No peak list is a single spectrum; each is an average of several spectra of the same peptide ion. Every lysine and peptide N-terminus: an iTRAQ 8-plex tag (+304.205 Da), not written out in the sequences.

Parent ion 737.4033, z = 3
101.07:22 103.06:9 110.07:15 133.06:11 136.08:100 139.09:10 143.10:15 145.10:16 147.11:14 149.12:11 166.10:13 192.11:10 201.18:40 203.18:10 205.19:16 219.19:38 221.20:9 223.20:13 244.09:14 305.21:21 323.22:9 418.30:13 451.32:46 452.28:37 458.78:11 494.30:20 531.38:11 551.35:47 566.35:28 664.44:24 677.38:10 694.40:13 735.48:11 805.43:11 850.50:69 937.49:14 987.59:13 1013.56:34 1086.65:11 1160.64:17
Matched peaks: 136.08 [Imm-Y], 850.50 [b5], 551.35 [b2], 451.32 [y1], 452.28 [b1], 1013.56 [b6], 566.35 [y2], 664.44 [b3], 101.07 [Imm-Q], 305.21 [whole tag], 1160.64 [b7], 937.49 [y5], 244.09 [internal DQ], 694.40 [y3], 735.48 [b4], 805.43 [y4-NH3], 677.38 [y3-NH3]
Proposed peptides:
1) FVIADYFIDQQDK 0.99
Mods: only the fixed ones
Formula: C89[13C]14H156N22[15N]2O29
Calculated mass: 2209.1880 Da
Order not fixed by the main ion series: D9-Q10

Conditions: The biological material was derived from Escherichia coli. Fragmentation by HCD.